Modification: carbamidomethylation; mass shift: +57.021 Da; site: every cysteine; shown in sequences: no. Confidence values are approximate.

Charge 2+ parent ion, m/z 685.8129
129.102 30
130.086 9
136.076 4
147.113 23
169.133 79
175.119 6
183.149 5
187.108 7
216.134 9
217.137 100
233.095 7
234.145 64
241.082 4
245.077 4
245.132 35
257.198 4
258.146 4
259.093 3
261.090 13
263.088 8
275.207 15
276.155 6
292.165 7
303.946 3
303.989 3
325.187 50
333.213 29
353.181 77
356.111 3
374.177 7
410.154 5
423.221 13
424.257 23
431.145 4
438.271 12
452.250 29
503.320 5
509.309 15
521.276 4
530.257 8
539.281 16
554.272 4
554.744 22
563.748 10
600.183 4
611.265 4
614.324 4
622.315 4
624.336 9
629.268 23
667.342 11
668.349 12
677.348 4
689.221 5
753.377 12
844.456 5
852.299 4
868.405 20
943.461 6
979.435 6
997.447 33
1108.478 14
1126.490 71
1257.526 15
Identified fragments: 129.102 -> y1-H2O | 130.086 -> y1-NH3 | 136.076 -> imm Y | 147.113 -> y1 | 217.137 -> a2 | 233.095 -> internal ME-CO | 241.082 -> internal EE-H2O | 245.077 -> internal ED | 245.132 -> b2 | 257.198 -> y2-H2O | 259.093 -> internal EE | 261.090 -> internal ME | 275.207 -> y2 | 292.165 -> internal YK | 374.177 -> b3 | 438.271 -> y3 | 509.309 -> y4 | 554.744 -> y9-H2O^2 | 563.748 -> y9^2 | 624.336 -> y5 | 629.268 -> y10^2 | 753.377 -> y6 | 868.405 -> y7 | 979.435 -> y8-H2O | 997.447 -> y8 | 1108.478 -> y9-H2O | 1126.490 -> y9 | 1257.526 -> y10
Hits:
1) LMEEDEDAYKK: very high
Modified residues: none
Calculated monoisotopic mass: 1369.6071 Da
Bond coverage: 10 of 10
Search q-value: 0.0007
Species: Homo sapiens
Measured neutral mass: 1369.611 Da
Peptide ends: one end was not made by the enzyme

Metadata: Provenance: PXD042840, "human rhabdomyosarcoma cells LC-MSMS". The biological source of the sample is Homo sapiens. Sample details: strain: RD cell line; EV-A71 strain H; material: cells; medium: DMEM with 2% FBS; treatment: EV-A71 infection + vehicle (PBS); dose: MOI 0.01; time: 24 h. Digest: trypsin. How were the spectra acquired? On Q Exactive HF, using HCD.